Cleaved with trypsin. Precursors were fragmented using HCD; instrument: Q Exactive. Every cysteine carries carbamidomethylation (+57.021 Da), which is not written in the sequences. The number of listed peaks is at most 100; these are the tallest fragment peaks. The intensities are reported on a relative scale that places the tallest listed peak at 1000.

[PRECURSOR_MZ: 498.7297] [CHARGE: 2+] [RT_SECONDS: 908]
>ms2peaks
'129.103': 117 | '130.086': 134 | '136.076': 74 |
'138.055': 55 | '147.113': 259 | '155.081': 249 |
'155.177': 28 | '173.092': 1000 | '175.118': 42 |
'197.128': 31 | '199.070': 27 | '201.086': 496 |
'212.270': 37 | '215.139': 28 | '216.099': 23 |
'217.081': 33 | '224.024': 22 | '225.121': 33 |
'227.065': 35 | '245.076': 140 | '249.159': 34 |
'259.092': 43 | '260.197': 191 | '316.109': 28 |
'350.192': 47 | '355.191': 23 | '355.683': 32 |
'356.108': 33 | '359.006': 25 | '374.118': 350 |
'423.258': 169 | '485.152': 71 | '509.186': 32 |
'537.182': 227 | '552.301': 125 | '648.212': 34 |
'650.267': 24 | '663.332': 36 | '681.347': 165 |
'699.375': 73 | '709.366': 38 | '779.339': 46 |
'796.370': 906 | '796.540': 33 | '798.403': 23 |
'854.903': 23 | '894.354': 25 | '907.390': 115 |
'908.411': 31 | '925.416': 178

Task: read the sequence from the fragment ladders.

The precursor ion at m/z 498.7297 carries charge 2+, so its neutral mass is 995.445 Da.

For the y series, read from the C-terminus and start from water plus a proton (19.018):
y1 147.113: +128.095 = K
y2 260.197: +113.084 = L/I
y3 423.258: +163.061 = Y
y4 552.301: +129.043 = E
y5 681.347: +129.046 = E
y6 796.370: +115.023 = D
y7 925.416: +129.046 = E
Difference between MH+ and the last y ion: 71.04 = A

The b ions, taken from the N-terminus, build up from a proton (1.007):
b2 201.086: +200.079 = a gap that fits A + E (order open)
b3 316.109: +115.023 = D

The matched sequence, AEDEEYIK, has a theoretical mass of 995.445 Da. Note that the steps do not separate L from I.

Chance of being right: 0.99
Assignments:
147.113	y1
260.197	y2
423.258	y3
552.301	y4
681.347	y5
796.370	y6
925.416	y7
201.086	b2
316.109	b3
129.103	y1-H2O
130.086	y1-NH3
663.332	y5-H2O
779.339	y6-NH3
173.092	a2
217.081	ED-CO internal
227.065	ED-H2O internal
245.076	ED internal
259.092	EE internal
356.108	EDE-H2O internal
374.118	EDE internal
537.182	DEEY internal
136.076	immonium Y